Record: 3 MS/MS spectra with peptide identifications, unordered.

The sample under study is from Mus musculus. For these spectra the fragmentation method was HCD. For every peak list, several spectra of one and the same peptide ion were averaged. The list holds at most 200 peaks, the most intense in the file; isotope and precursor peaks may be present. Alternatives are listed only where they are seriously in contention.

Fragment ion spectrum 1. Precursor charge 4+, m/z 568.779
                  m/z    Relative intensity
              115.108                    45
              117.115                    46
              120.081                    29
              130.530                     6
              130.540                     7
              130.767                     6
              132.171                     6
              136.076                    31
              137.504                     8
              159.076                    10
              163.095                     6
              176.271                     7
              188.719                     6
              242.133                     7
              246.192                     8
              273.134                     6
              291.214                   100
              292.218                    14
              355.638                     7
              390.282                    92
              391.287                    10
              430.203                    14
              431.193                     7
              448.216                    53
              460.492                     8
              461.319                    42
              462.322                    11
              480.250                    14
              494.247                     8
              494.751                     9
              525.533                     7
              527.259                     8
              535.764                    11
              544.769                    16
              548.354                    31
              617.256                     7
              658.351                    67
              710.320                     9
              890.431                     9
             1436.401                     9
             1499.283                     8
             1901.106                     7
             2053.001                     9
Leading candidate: (itraq4)-EWDS(ph)K(itraq4)K(itraq4)PT(ph)C(cam)SAVK(itraq4) (prob. 85%)
Protein match: E-selectin (Sele, Q00690)
Position in protein: 418-430
Order taken from the database: E1-C9
Matched peaks: 115.108 tag reporter, 117.115 tag reporter, 291.214 y1+, 292.218 y1+ isotope, 390.282 y2+, 391.287 y2+ isotope, 461.319 y3+, 462.322 y3+ isotope, 548.354 y4+

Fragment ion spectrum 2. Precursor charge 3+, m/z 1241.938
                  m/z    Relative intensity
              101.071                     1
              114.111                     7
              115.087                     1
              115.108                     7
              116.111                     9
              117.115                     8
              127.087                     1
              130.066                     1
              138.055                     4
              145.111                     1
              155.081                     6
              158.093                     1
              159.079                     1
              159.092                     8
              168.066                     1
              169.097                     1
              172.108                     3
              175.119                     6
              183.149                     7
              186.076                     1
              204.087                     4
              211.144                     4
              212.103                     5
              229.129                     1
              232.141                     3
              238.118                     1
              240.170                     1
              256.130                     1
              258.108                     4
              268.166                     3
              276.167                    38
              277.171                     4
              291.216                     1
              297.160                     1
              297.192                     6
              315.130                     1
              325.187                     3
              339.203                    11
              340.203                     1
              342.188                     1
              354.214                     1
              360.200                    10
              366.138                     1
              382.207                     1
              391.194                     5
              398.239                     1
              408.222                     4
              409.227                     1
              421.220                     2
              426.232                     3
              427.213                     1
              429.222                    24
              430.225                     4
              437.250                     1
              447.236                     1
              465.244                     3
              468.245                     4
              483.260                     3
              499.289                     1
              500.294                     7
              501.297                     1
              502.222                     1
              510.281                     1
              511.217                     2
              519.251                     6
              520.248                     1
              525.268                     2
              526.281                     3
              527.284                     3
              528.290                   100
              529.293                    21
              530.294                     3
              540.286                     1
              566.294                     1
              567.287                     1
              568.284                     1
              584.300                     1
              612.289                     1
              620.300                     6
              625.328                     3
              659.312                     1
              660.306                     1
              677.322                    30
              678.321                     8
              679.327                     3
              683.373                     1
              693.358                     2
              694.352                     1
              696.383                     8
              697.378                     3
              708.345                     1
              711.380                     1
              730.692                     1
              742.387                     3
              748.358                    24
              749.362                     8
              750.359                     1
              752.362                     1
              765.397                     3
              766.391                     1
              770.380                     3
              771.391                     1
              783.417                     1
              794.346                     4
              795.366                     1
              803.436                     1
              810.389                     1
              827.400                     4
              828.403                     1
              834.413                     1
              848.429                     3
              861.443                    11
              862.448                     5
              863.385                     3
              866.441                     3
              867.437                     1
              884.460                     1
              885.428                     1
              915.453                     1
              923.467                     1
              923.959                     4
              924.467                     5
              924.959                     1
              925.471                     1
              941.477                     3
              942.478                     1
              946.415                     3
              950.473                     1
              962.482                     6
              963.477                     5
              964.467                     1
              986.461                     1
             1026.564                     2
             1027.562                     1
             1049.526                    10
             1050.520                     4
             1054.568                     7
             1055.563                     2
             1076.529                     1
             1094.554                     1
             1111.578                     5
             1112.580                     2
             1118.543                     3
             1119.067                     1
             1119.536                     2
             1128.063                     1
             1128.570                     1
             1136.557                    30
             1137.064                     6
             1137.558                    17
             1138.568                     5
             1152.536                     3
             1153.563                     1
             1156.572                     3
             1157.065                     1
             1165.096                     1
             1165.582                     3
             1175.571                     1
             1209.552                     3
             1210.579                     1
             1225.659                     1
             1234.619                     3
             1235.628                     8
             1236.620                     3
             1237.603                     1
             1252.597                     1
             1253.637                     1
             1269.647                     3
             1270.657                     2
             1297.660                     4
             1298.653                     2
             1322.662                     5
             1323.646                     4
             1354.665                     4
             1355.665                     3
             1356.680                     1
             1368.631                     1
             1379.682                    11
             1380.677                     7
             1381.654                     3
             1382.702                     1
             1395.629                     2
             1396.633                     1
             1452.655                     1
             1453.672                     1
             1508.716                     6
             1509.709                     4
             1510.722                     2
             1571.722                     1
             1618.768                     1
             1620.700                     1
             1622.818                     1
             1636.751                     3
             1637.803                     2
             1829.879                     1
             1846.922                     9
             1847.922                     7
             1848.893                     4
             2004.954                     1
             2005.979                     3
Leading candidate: (itraq4)-SQS(ph)VPASTGLGWGPGLGTPLQEGSVSSTLAGTQDTR (prob. 99%)
Protein match: Neurobeachin-like protein 2 (Nbeal2, Q6ZQA0)
Position in protein: 756-791
Order taken from the database: S3-A6, S7-L10, P14-L16, G17-T18, P19-L20
Matched peaks: 101.071 imm. Q, 114.111 tag reporter, 115.108 tag reporter, 116.111 tag reporter, 117.115 tag reporter, 127.087 int. GP-CO, 145.111 cleaved tag, 155.081 int. GP, 158.093 y1-NH3+, 159.079 int. AS, 159.092 imm. W, 169.097 int. PA, 175.119 y1+, 183.149 int. PL-CO, 211.144 int. PL, 212.103 int. GPG, 232.141 b1+, 238.118 int. PAS-H2O, 256.130 int. PAS, 258.108 int. QE, 268.166 int. VPA, 276.167 y2+, 277.171 y2+ isotope, 315.130 int. QEG, 325.187 int. GPGL, 339.203 int. PLQ, 340.203 int. PLQ isotope, 342.188 b2-H2O+, 360.200 b2+, 391.194 y3+, 426.232 int. PGLGT, 429.222 b3-H3PO4+, 430.225 b3-H3PO4+ isotope, 468.245 int. PLQE, 502.222 y4-NH3+, 519.251 y4+, 520.248 y4+ isotope, 525.268 y10++, 527.284 int. PASTGL, 528.290 b4-H3PO4+, 529.293 b4-H3PO4+ isotope, 530.294 b4-H3PO4+ 2nd isotope, 620.300 y5+, 659.312 y6-H2O+, 660.306 y6-NH3+, 677.322 y6+, 678.321 y6+ isotope, 679.327 y6+ 2nd isotope, 696.383 b6-H3PO4+, 697.378 b6-H3PO4+ isotope, 748.358 y7+, 749.362 y7+ isotope, 750.359 y7+ 2nd isotope, 783.417 b7-H3PO4+, 794.346 b6+, 810.389 y16-NH3++, 861.443 y8+, 862.448 y8+ isotope, 863.385 b7-H2O+, 866.441 y17-H2O++, 884.460 b8-H3PO4+, 915.453 y18-NH3++, 923.959 y18++, 924.467 y18++ isotope, 924.959 y18++ 2nd isotope, 925.471 y18++ 3rd isotope, 941.477 b9-H3PO4+, 942.478 b9-H3PO4+ isotope, 962.482 y9+, 963.477 y9+ isotope, 964.467 y9+ 2nd isotope, 1049.526 y10+, 1050.520 y10+ isotope, 1054.568 b10-H3PO4+, 1055.563 b10-H3PO4+ isotope, 1111.578 b11-H3PO4+, 1112.580 b11-H3PO4+ isotope, 1118.543 y11-H2O+, 1119.536 y11-H2O+ isotope, 1128.063 y23-NH3++, 1128.570 y23-NH3++ isotope, 1136.557 y11+, 1137.558 y11+ isotope, 1138.568 y11+ 2nd isotope, 1152.536 b10+, 1156.572 y24-NH3++, 1157.065 y24-NH3++ isotope, 1165.096 y24++, 1165.582 y24++ isotope, 1209.552 b11+, 1235.628 y12+, 1236.620 y12+ isotope, 1237.603 y12+ 2nd isotope, 1297.660 b12-H3PO4+, 1298.653 b12-H3PO4+ isotope, 1322.662 y13+, 1323.646 y13+ isotope, 1354.665 b13-H3PO4+, 1355.665 b13-H3PO4+ isotope, 1356.680 b13-H3PO4+ 2nd isotope, 1379.682 y14+, 1380.677 y14+ isotope, 1395.629 b12+, 1396.633 b12+ isotope, 1452.655 b13+, 1453.672 b13+ isotope, 1508.716 y15+, 1509.709 y15+ isotope, 1510.722 y15+ 2nd isotope, 1618.768 y16-H2O+, 1636.751 y16+, 1829.879 y18-NH3+, 1846.922 y18+, 1847.922 y18+ isotope, 2004.954 y20+, 2005.979 y20+ isotope

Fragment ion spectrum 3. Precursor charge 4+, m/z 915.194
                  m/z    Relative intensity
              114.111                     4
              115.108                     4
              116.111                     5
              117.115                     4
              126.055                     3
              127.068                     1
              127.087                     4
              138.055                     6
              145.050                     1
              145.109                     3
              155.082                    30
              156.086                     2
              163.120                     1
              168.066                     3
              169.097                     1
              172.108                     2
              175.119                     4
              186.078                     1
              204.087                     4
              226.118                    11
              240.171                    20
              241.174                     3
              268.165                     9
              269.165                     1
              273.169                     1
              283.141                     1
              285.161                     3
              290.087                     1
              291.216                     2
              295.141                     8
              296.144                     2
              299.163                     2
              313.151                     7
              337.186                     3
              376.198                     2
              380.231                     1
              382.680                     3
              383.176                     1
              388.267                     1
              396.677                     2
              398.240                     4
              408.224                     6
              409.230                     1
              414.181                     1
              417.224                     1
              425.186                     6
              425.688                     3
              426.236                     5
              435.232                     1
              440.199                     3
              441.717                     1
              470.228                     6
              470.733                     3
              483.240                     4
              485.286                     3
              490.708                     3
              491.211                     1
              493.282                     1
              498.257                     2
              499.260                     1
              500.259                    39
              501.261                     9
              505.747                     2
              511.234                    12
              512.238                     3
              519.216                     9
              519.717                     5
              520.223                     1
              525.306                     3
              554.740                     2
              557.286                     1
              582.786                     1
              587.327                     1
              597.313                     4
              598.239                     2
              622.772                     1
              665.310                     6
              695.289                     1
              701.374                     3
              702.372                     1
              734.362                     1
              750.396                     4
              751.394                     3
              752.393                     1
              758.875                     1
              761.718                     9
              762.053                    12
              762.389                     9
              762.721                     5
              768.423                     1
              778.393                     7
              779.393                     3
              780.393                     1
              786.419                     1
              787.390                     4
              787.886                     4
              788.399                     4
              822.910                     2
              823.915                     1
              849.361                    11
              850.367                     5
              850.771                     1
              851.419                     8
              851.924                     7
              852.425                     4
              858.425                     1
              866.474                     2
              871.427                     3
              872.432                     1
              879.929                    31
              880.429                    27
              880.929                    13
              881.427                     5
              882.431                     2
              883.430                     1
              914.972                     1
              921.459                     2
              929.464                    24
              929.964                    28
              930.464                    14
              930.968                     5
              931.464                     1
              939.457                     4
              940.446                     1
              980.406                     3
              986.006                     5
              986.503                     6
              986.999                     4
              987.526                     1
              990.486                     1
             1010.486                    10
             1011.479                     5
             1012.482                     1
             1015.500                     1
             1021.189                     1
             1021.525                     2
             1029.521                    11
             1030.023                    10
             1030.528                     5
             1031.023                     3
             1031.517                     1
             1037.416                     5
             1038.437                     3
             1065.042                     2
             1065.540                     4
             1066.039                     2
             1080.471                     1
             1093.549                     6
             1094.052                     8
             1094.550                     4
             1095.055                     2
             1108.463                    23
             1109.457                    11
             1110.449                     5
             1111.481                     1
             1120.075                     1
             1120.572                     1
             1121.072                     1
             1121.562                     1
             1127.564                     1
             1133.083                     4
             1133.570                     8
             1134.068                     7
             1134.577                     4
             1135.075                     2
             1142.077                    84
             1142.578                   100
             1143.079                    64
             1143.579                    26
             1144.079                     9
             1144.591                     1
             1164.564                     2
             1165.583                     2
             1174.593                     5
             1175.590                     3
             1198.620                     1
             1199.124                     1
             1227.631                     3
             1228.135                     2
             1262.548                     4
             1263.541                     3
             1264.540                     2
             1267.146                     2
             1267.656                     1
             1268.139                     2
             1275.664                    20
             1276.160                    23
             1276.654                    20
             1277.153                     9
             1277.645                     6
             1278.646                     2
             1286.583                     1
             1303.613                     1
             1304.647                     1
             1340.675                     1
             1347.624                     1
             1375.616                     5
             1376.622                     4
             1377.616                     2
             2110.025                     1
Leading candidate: (itraq4)-QSGT(ph)PPGMGAPGIPGASIVGGAGGREPSTTSGGGQLNR (prob. 95%); or (itraq4)-QS(ph)GTPPGMGAPGIPGASIVGGAGGREPSTTSGGGQLNR (prob. 5%)
These differ only in where the modification sits.
Protein match: RAB11-binding protein RELCH (Relch, Q148V7)
Position in protein: 140-177
Order taken from the database: S2-G3, P6-G7, P11-G12, G24-R25, P27-S28, G34-N37
Matched peaks (first sequence): 114.111 tag reporter, 115.108 tag reporter, 116.111 tag reporter, 117.115 tag reporter, 127.087 int. PG-CO, 145.109 cleaved tag, 155.082 int. PG, 156.086 int. PG isotope, 169.097 int. AP, 175.119 y1+, 226.118 int. GAP, 268.165 int. PGI, 269.165 int. PGI isotope, 273.169 b1+, 283.141 int. GAPG, 285.161 int. VGGA, 313.151 int. PGAS, 383.176 int. PPGM, 414.181 int. PGMGA, 417.224 b3+, 426.236 int. PGASI, 440.199 int. PPGMG, 493.282 int. PGIPGA, 500.259 b4-H3PO4+, 501.261 b4-H3PO4+ isotope, 511.234 int. PPGMGA, 512.238 int. PPGMGA isotope, 525.306 int. PGASIV, 587.327 y5+, 597.313 b5-H3PO4+, 598.239 b4+, 695.289 b5+, 701.374 y7+, 702.372 y7+ isotope, 758.875 y15++, 761.718 y25+++, 762.053 y25+++ isotope, 762.389 y25+++ 2nd isotope, 762.721 y25+++ 3rd isotope, 778.393 y16-H2O++, 787.390 y16++, 787.886 y16++ isotope, 788.399 y8+, 822.910 y17++, 849.361 b7+, 850.367 b7+ isotope, 850.771 y28+++, 851.419 y18++, 851.924 y18++ isotope, 852.425 y18++ 2nd isotope, 871.427 y9-H2O+, 872.432 y9-H2O+ isotope, 879.929 y19++, 880.429 y19++ isotope, 880.929 y19++ 2nd isotope, 881.427 y19++ 3rd isotope, 929.464 y20++, 929.964 y20++ isotope, 930.464 y20++ 2nd isotope, 930.968 y20++ 3rd isotope, 939.457 b9-H3PO4+, 940.446 b9-H3PO4+ isotope, 980.406 b8+, 986.006 y21++, 986.503 y21++ isotope, 986.999 y21++ 2nd isotope, 990.486 y10+, 1010.486 b10-H3PO4+, 1011.479 b10-H3PO4+ isotope, 1012.482 b10-H3PO4+ 2nd isotope, 1029.521 y22++, 1030.023 y22++ isotope, 1030.528 y22++ 2nd isotope, 1031.023 y22++ 3rd isotope, 1037.416 b9+, 1038.437 b9+ isotope, 1065.042 y23++, 1065.540 y23++ isotope, 1066.039 y23++ 2nd isotope, 1080.471 a10+, 1093.549 y24++, 1094.052 y24++ isotope, 1094.550 y24++ 2nd isotope, 1095.055 y24++ 3rd isotope, 1108.463 b10+, 1109.457 b10+ isotope, 1110.449 b10+ 2nd isotope, 1133.083 y25-H2O++, 1133.570 y25-NH3++, 1134.068 y25-NH3++ isotope, 1134.577 y25-NH3++ 2nd isotope, 1135.075 y25-NH3++ 3rd isotope, 1142.077 y25++, 1142.578 y25++ isotope, 1143.079 y25++ 2nd isotope, 1143.579 y25++ 3rd isotope, 1164.564 b12-H3PO4+, 1165.583 b12-H3PO4+ isotope, 1174.593 y12+, 1175.590 y12+ isotope, 1198.620 y26++, 1199.124 y26++ isotope, 1262.548 b12+, 1263.541 b12+ isotope, 1264.540 b12+ 2nd isotope, 1267.146 y28-NH3++, 1267.656 y28-NH3++ isotope, 1268.139 y28-NH3++ 2nd isotope, 1275.664 y28++, 1276.160 y28++ isotope, 1276.654 y28++ 2nd isotope, 1277.153 y28++ 3rd isotope, 1286.583 y13-NH3+, 1303.613 y13+, 1347.624 a13+, 1375.616 b13+, 1376.622 b13+ isotope, 1377.616 b13+ 2nd isotope